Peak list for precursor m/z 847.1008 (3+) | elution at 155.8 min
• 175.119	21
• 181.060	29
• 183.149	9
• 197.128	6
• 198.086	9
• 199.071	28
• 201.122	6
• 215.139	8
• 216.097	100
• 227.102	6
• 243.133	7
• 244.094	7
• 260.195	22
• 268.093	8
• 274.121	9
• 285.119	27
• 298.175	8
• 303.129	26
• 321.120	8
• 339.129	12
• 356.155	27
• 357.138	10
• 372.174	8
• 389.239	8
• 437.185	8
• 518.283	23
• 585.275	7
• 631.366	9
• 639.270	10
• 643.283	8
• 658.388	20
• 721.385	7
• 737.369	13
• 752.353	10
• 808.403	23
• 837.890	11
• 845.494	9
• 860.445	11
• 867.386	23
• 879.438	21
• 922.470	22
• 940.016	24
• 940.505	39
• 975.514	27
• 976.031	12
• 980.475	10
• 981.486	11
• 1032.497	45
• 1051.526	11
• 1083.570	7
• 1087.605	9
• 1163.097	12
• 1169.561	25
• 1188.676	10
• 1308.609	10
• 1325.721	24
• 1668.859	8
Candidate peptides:
1) SQSASEAPLSQQHTLETLLEEIK 0.99
Chemical formula: C108H179N29O41
Theoretical neutral mass: 2538.2813 Da
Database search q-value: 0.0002
Observed mass: 2538.281 Da
Residues the ladder does not order: S1-Q2, S5-E6, P8-L9, S10-Q12, L15-E16, T17-L18, I22-K23
Ion assignments: int TL-H2O = 197.13 | b2-H2O = 198.09 | b2-NH3 = 199.07 | int LS = 201.12 | int TL = 215.14 | b2 = 216.10 | int LE = 243.13 | y2 = 260.20 | b3-H2O = 285.12 | int PLS = 298.18 | b3 = 303.13 | b4-H2O = 356.16 | b4-NH3 = 357.14 | int LEE = 372.17 | y3 = 389.24 | y4 = 518.28 | y5 = 631.37 | y7 = 845.49 | y16++ = 940.02 | y17++ = 975.51 | y19++ = 1083.57 | y9 = 1087.61 | y10 = 1188.68 | y11 = 1325.72 | y14 = 1668.86

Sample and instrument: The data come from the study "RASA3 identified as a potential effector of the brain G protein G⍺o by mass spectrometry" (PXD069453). Source species: Mus musculus. Conditions of this sample: material: whole brain lysate immunoprecipitate; treatment: anti-Gαo IP, GTPγS; dose: 100 µM nucleotide; extract: gel plug in-gel tryptic digest. Proteins were digested with trypsin. What were the spectra measured on? Q Exactive Plus.